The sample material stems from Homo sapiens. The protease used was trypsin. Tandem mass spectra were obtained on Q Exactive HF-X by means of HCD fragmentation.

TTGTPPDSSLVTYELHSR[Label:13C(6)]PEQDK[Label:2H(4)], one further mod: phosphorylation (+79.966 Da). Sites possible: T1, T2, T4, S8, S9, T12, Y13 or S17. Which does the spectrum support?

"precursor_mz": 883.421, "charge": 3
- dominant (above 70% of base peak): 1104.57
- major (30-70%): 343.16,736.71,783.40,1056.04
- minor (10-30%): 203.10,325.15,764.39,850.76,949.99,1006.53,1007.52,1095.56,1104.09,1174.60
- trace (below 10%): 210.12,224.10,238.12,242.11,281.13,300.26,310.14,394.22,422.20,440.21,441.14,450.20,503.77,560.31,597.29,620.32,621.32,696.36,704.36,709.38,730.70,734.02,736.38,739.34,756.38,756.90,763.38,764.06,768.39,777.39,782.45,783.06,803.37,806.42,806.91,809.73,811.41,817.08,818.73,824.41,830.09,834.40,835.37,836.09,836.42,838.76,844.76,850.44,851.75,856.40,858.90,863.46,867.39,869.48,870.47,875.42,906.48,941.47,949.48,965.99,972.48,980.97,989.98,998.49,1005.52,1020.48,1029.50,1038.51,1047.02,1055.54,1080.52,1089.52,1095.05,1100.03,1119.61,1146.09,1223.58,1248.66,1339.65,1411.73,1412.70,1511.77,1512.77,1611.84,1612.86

The evidence from b2+ at 203.10 and y21++ at 1223.58 fits T4 and not T2. Placement on T4 fits b2+ at 203.10 and y21++ at 1223.58; placement on T1 does not. Ion(s) y16++ at 949.99, y18++ at 1056.04 and y19++ at 1104.57: match for T4, no match for S8. The modification is on T4: TTGT[Phospho]PPDSSLVTYELHSR[Label:13C(6)]PEQDK[Label:2H(4)].

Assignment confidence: 99%
Fragment ions:
| m/z | ion |
|---|---|
| 203.10 | b2+ |
| 242.11 | b3-H2O+ |
| 310.14 | internal PPD |
| 343.16 | b4-H3PO4+ |
| 394.22 | y3+ |
| 440.21 | b5-H3PO4+ |
| 441.14 | b4+ |
| 503.77 | y8++ |
| 560.31 | y9++ |
| 597.29 | internal PPDSSL |
| 620.32 | y5+ |
| 756.90 | y12++ |
| 782.45 | y6+ |
| 806.42 | y13++ |
| 850.76 | prec-H3PO4+++ |
| 869.48 | y7+ |
| 906.48 | y15++ |
| 941.47 | y16-NH3++ |
| 949.99 | y16++ |
| 965.99 | b18-H3PO4++ |
| 998.49 | y17-H2O++ |
| 1006.53 | y8+ |
| 1007.52 | y17++ |
| 1038.51 | b11-H3PO4+ |
| 1047.02 | y18-H2O++ |
| 1056.04 | y18++ |
| 1095.56 | y19-H2O++ |
| 1104.57 | y19++ |
| 1119.61 | y9+ |
| 1146.09 | y20-H3PO4++ |
| 1174.60 | y21-H3PO4++ |
| 1223.58 | y21++ |
| 1248.66 | y10+ |
| 1411.73 | y11+ |
| 1512.77 | y12+ |
| 1611.84 | y13+ |